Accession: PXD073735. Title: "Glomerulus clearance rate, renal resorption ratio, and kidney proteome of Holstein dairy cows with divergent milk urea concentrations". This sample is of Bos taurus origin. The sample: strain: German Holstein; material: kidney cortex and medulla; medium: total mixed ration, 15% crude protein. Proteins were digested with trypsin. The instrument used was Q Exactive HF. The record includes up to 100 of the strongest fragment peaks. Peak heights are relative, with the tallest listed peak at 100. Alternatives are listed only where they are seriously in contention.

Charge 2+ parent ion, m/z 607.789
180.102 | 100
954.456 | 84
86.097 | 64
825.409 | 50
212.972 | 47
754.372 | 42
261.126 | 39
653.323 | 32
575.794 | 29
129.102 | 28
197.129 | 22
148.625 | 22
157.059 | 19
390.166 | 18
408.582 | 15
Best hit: LM(ox)EATTEFTR - 90%
Share of listed intensity explained: 57%
Protein: Coiled-coil domain containing 90B (CCDC90B, A0AAA9TGQ0)
Ion assignments: 954.46 = y8, 86.10 = L/I immonium, 825.41 = y7, 754.37 = y6, 261.13 = b2, 653.32 = y5, 197.13 = b2-CH4SO, 390.17 = b3